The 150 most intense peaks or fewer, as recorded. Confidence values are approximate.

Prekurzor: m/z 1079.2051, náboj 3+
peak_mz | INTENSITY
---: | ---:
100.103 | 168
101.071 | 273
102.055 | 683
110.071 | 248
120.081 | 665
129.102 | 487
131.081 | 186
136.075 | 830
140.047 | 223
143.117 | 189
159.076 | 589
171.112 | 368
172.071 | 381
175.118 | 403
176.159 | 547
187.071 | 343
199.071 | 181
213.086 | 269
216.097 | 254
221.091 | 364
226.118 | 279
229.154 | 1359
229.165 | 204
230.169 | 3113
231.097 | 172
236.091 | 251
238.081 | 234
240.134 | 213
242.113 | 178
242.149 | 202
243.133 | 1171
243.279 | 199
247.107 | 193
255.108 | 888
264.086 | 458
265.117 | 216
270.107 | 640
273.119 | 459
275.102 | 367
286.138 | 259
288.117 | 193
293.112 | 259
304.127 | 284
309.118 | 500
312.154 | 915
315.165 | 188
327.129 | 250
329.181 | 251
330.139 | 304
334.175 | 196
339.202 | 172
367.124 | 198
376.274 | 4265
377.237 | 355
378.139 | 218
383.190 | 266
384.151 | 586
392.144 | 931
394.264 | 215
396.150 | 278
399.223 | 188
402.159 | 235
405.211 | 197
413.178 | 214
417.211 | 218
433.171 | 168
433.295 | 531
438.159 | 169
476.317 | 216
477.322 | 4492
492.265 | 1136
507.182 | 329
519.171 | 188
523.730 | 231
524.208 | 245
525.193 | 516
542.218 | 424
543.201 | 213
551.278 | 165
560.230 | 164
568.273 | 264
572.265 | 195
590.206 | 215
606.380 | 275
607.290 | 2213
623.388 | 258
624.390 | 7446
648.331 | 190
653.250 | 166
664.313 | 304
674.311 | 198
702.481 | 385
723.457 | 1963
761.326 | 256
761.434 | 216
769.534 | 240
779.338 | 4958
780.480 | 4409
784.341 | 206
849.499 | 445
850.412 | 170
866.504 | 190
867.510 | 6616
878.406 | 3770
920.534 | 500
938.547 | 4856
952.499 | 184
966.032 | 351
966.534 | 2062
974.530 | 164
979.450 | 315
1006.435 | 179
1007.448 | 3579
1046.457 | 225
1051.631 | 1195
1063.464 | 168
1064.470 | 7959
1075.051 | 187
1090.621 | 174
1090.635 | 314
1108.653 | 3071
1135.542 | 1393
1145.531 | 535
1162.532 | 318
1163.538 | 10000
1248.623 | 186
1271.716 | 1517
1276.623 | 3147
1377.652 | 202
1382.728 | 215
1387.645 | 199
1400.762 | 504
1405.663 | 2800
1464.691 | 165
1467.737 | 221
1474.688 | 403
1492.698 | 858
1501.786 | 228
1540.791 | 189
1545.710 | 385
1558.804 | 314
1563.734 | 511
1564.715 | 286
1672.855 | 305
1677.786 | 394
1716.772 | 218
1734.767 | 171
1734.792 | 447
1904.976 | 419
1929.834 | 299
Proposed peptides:
1. [TMT6plex]-FDDGDVEGVLESANGTEYGLASGVFTK[TMT6plex]: 0.99
PTMs: a TMT 6/10/11-plex tag on the N-terminus and a TMT 6/10/11-plex tag on K27 | Elemental formula: C137[13C]8H221N31[15N]2O50 | Intensity explained: 81% | Backbone bonds with an ion: 26 of 26 | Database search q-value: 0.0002 | Protein: 10-formyltetrahydrofolate dehydrogenase (NEMVEDRAFT_v1g200699, A7RQR3) | Taxon: Nematostella vectensis | Neutral mass: 3234.593 Da | Residues the ladder does not order: none
Annotation: 102.055 E immonium | 120.081 F immonium | 131.081 internal SA-CO | 136.075 Y immonium | 143.117 internal GL-CO | 159.076 internal SA | 171.112 internal GL | 172.071 internal NG | 187.071 internal EG | 213.086 internal TE-H2O | 216.097 internal ASG | 221.091 internal YG | 230.169 whole tag | 231.097 internal TE | 242.149 internal GLA | 243.133 internal LE | 255.108 internal SAN-H2O | 265.117 internal EY-CO | 270.107 internal ESA-H2O | 273.119 internal SAN | 275.102 internal EY-H2O | 286.138 internal VEG | 288.117 internal ESA | 293.112 internal EY | 315.165 internal ASGV | 329.181 internal GLAS | 330.139 internal SANG | 334.175 internal YGL | 376.274 y1 | 377.237 b1 | 399.223 internal EGVL | 402.159 internal ESAN | 405.211 internal YGLA | 477.322 y2 | 492.265 b2 | 606.380 y3-H2O | 607.290 b3 | 624.390 y3 | 664.313 b4 | 723.457 y4 | 761.326 b5-H2O | 779.338 b5 | 780.480 y5 | 849.499 y6-H2O | 850.412 a6 | 867.510 y6 | 878.406 b6 | 920.534 y7-H2O | 938.547 y7 | 979.450 a7 | 1007.448 b7 | 1046.457 b8-H2O | 1051.631 y8 | 1064.470 b8 | 1090.635 y9-H2O | 1108.653 y9 | 1135.542 a9 | 1145.531 b9-H2O | 1163.538 b9 | 1248.623 a10 | 1271.716 y10 | 1276.623 b10 | 1387.645 b11-H2O | 1400.762 y11 | 1405.663 b11 | 1474.688 b12-H2O | 1492.698 b12 | 1545.710 b13-H2O | 1563.734 b13 | 1672.855 y14 | 1677.786 b14 | 1716.772 b15-H2O | 1734.792 b15

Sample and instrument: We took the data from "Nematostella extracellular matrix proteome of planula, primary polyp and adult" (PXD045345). The sample originates from Nematostella vectensis. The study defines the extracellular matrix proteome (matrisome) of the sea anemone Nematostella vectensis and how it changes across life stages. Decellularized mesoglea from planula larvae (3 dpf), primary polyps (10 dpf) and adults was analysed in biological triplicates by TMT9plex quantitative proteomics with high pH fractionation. Recorded for this sample: material: decellularized mesoglea (extracellular matrix). Digest: trypsin. Acquisition was done on Q Exactive.